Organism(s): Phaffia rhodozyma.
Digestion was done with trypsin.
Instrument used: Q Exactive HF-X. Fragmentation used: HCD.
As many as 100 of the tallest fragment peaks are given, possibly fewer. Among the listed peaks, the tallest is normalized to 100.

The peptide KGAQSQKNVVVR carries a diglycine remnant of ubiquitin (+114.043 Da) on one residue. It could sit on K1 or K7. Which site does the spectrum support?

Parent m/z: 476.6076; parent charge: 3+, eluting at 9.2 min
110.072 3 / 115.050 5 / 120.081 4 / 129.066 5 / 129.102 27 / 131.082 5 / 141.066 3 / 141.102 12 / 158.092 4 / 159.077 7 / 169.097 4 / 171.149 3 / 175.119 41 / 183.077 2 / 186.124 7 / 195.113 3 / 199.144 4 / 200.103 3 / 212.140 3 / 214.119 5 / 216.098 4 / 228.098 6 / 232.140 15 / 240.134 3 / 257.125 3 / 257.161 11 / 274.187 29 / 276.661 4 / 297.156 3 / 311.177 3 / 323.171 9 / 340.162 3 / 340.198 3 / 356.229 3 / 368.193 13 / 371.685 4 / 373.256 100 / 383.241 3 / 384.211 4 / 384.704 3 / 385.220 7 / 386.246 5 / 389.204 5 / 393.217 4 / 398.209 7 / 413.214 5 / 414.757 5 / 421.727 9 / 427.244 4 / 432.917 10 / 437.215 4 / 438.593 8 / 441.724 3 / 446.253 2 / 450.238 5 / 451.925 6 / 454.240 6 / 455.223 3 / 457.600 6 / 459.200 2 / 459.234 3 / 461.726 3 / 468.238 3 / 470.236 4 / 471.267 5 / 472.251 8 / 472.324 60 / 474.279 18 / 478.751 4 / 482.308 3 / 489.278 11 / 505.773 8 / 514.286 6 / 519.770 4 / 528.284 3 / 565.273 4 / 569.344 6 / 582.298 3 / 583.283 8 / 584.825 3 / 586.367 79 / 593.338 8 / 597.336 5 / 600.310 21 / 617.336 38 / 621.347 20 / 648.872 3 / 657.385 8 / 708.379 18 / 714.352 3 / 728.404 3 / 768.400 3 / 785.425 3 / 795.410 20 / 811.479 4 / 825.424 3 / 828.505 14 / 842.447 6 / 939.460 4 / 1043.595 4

K7 accounts for b5 at 472.251, b6 at 600.310 and y6 at 828.505, which K1 cannot do. K7 is the modified position, so the peptide reads KGAQSQK[GG]NVVVR.

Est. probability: 0.99
Fragment annotation: 120.081 [b3-H2O++] | 129.066 [internal GA] | 158.092 [y1-NH3] | 169.097 [b2-NH3] | 171.149 [internal VV-CO] | 175.119 [y1] | 186.124 [b2] | 199.144 [internal VV] | 200.103 [internal AQ] | 214.119 [internal NV] | 216.098 [internal QS] | 240.134 [b3-NH3] | 257.125 [internal GAQ] | 257.161 [b3] | 274.187 [y2] | 356.229 [y3-NH3] | 368.193 [b4-NH3] | 373.256 [y3] | 385.220 [b4] | 413.214 [b7-NH3++] | 414.757 [y6++] | 421.727 [b7++] | 454.240 [b5-H2O] | 455.223 [b5-NH3] | 470.236 [b8-NH3++] | 472.251 [b5] | 472.324 [y4] | 478.751 [b8++] | 519.770 [b9-NH3++] | 528.284 [b9++] | 569.344 [y5-NH3] | 582.298 [b6-H2O] | 583.283 [b6-NH3] | 586.367 [y5] | 600.310 [b6] | 811.479 [y6-NH3] | 825.424 [b7-NH3] | 828.505 [y6] | 842.447 [b7] | 939.460 [b8-NH3] | 1043.595 [y8]